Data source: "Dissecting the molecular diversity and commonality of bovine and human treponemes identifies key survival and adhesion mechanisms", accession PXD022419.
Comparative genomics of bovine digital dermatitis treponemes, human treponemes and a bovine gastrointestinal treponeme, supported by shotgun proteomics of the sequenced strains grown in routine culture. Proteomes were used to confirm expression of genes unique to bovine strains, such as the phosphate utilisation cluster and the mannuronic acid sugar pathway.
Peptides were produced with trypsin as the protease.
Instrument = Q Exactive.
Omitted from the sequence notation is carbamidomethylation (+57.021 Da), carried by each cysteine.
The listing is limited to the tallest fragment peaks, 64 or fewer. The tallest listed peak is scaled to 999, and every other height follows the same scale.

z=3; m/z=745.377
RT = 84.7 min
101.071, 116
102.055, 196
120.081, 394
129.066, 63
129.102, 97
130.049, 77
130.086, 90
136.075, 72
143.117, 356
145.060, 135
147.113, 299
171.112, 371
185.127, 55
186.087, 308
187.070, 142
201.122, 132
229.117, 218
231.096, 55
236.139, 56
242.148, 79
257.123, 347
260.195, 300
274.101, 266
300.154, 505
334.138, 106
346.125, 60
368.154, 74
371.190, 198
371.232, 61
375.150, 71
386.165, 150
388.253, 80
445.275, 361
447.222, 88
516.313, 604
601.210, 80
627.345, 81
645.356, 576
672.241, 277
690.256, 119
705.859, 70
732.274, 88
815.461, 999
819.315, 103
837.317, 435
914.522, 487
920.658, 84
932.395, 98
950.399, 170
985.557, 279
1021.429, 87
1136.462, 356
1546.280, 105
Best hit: SGETEDAFIADLAVAVEAGQIK
How sure: very high, 99%
Alternatives: nothing close
Elemental formula: C97H156N24O36; Calculated monoisotopic mass: 2233.1114 Da; Backbone bonds with an ion: 17 of 21; Measured neutral mass: 2233.109 Da; Stretches of unproven order: S1-G2, E5-A7, A15-V16
Peak annotations: 101.071 = imm. Q | 102.055 = imm. E | 120.081 = imm. F | 129.066 = internal-AG | 129.102 = y1-H2O | 130.086 = y1-NH3 | 143.117 = internal-AV-CO | 145.060 = b2 | 147.113 = y1 | 171.112 = internal-AV | 185.127 = internal-IA | 186.087 = internal-GQ | 187.070 = internal-GE | 201.122 = internal-DL-CO | 229.117 = internal-DL | 231.096 = internal-ET | 242.148 = internal-QI | 257.123 = internal-AGQ | 260.195 = y2 | 274.101 = b3 | 300.154 = internal-IAD | 334.138 = internal-DAF | 346.125 = internal-TED | 371.190 = internal-ADLA | 371.232 = y3-NH3 | 375.150 = b4 | 386.165 = internal-EAGQ | 388.253 = y3 | 445.275 = y4 | 447.222 = internal-DAFI | 516.313 = y5 | 601.210 = b6-H2O | 627.345 = y6-H2O | 645.356 = y6 | 672.241 = b7-H2O | 690.256 = b7 | 815.461 = y8 | 819.315 = b8-H2O | 837.317 = b8 | 914.522 = y9 | 932.395 = b9-H2O | 950.399 = b9 | 985.557 = y10 | 1021.429 = b10 | 1136.462 = b11